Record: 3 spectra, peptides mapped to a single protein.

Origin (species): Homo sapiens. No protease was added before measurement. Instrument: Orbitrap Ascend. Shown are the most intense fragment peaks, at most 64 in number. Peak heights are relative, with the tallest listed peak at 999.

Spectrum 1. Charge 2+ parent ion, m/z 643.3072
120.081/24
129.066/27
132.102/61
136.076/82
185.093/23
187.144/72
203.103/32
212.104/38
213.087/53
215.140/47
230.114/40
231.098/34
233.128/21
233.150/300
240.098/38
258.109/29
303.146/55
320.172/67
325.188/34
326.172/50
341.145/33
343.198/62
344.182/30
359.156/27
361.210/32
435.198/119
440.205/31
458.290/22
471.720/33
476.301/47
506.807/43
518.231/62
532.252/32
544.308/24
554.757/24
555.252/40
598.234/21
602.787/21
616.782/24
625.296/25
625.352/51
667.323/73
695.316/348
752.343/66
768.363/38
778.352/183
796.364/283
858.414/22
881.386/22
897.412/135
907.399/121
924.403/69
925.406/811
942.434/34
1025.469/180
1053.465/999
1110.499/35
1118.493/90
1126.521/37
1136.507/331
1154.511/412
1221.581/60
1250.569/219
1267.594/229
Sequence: YRDPYTEQTI
Confidence in the match: 0.99
Marked peaks: 132.102 [y1]; 136.076 [Imm-Y]; 185.093 [int DP-CO]; 203.103 [int TE-CO]; 212.104 [int QT-H2O]; 213.087 [int DP]; 215.140 [y2-H2O]; 230.114 [int QT]; 231.098 [int TE]; 233.150 [y2]; 240.098 [int EQ-H2O]; 258.109 [int EQ]; 303.146 [b2-NH3]; 320.172 [b2]; 341.145 [int TEQ-H2O]; 343.198 [y3-H2O]; 344.182 [y3-NH3]; 359.156 [int TEQ]; 361.210 [y3]; 435.198 [b3]; 518.231 [b8-H2O++]; 532.252 [b4]; 667.323 [a5]; 695.316 [b5]; 768.363 [a6]; 778.352 [b6-H2O]; 796.364 [b6]; 897.412 [a7]; 907.399 [b7-H2O]; 925.406 [b7]; 1025.469 [a8]; 1053.465 [b8]; 1126.521 [a9]; 1136.507 [b9-H2O]; 1154.511 [b9]

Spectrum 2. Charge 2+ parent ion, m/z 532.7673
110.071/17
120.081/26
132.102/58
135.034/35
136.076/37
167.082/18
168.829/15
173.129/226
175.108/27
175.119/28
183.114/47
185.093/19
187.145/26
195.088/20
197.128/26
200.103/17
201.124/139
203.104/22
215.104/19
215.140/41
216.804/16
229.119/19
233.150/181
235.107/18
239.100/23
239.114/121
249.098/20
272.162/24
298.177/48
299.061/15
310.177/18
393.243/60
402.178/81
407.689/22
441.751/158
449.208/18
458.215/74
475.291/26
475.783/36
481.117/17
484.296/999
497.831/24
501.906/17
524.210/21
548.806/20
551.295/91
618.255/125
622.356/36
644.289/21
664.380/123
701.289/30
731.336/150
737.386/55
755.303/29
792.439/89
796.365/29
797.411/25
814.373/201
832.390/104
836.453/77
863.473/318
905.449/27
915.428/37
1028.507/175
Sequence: THYSELTTL
Confidence in the match: 0.99
Marked peaks: 110.071 [Imm-H]; 132.102 [y1]; 136.076 [Imm-Y]; 215.140 [y2-H2O]; 233.150 [y2]; 239.114 [b2]; 402.178 [b3]; 407.689 [b7-H2O++]; 458.215 [b8-H2O++]; 618.255 [b5]; 731.336 [b6]; 814.373 [b7-H2O]; 832.390 [b7]; 915.428 [b8-H2O]

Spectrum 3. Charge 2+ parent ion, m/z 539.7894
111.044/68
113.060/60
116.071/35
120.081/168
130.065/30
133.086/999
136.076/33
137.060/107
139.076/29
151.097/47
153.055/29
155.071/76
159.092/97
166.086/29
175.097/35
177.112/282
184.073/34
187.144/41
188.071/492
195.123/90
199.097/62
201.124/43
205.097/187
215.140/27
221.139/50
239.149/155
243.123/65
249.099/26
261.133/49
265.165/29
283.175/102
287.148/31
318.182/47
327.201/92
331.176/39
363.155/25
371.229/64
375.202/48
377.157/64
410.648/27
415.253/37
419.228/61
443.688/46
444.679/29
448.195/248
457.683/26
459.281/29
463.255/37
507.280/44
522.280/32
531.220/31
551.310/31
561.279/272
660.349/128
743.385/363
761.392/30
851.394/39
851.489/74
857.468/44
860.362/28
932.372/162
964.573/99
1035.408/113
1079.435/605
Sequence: (pyro)-QHQALVTLW
Confidence in the match: 0.99
Marked peaks: 159.092 [Imm-W]; 205.097 [y1]; 249.099 [b2]; 318.182 [y2]; 377.157 [b3]; 419.228 [y3]; 448.195 [b4]; 561.279 [b5]; 660.349 [b6]; 743.385 [b7-H2O]; 761.392 [b7]

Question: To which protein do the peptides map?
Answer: Plectin (PLEC, Q15149).